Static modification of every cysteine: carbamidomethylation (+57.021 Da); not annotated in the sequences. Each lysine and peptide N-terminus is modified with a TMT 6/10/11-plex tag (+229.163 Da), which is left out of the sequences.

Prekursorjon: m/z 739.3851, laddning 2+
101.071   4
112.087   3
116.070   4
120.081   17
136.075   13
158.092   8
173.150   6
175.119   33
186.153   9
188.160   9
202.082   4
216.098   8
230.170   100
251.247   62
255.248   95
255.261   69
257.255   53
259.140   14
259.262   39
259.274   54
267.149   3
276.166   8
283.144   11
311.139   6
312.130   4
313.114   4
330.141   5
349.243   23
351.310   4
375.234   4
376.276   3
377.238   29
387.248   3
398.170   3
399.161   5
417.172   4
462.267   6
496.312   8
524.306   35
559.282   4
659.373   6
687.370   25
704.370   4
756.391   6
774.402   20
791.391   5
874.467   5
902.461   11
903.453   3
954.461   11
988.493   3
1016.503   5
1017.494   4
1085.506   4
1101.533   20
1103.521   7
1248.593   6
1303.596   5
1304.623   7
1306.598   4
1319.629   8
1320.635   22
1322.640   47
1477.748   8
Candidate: FFYSQNSVTR - 0.99
Mods: only the fixed ones
Formula: C65[13C]4H101N16[15N]O19
Intensity explained: 43%
Bonds covered: 9 of 9
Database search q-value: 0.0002
Taxon: Mytilus galloprovincialis
Neutral mass: 1476.756 Da
Labelled peaks:
- y(1), 175.119
- y(2), 276.166
- y(3), 375.234
- y(4), 462.267
- y(6), 704.370
- y(8), 954.461
- y(9), 1101.533
- b(1), 377.238
- b(2), 524.306
- b(3), 687.370
- b(4), 774.402
- b(5), 902.461
- b(6), 1016.503
- y(1)-17, 158.092
- y(2)-17, 259.140
- y(5)-17, 559.282
- b(4)-18, 756.391
- a(1), 349.243
- a(2), 496.312
- a(3), 659.373
- a(5), 874.467
- int(SQN-18), 312.130
- int(SQN), 330.141
- int(FYS), 398.170
- int(SQNS), 417.172
- immonium Q, 101.071
- immonium R-17, 112.087
- immonium F, 120.081
- immonium Y, 136.075
- whole tag, 230.170

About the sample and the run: organism=Mytilus galloprovincialis. The sample: material: oocytes; multiplexed conditions: seawater control, DMSO 1.5 M, ethylene glycol 1.5 M, each cryoprotectant with flash freezing or monitored slow freezing; fraction: 7. Proteolysis: trypsin. The mass spectrometer used for acquisition was LTQ Orbitrap Elite.